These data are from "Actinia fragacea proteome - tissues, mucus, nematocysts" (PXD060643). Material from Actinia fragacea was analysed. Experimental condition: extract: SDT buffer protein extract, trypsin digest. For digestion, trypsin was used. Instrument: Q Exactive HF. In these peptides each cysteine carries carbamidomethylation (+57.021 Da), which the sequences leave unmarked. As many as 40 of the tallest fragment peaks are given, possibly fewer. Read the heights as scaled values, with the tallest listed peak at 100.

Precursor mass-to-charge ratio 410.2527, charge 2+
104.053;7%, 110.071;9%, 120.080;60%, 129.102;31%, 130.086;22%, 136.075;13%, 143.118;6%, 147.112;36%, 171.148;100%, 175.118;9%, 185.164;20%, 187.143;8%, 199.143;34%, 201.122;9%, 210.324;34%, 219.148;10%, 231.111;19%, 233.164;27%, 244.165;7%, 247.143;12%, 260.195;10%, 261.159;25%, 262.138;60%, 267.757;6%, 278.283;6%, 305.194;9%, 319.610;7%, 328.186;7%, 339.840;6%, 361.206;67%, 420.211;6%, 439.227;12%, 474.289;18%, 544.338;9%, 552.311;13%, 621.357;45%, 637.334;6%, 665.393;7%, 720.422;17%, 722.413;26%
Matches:
  VVFIVDK [confident, 99%]
Modifications: none | Calculated mass: 818.4902 Da | Cleavages seen: 6 of 6 | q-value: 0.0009 | Source protein: RNA helicase (LOC116289777, A0A6P8HAF5)
Fragment annotation: {"y1+": 147.11, "y2+": 262.14, "y3+": 361.21, "y4+": 474.29, "y5+": 621.36, "y6+": 720.42, "b2+": 199.14, "y1-H2O+": 129.10, "y1-NH3+": 130.09, "a2+": 171.15, "int(VF-CO)": 219.15, "int(FI-CO)": 233.16, "int(VF)": 247.14, "int(FI)": 261.16, "int(IVD)": 328.19, "F immonium": 120.08}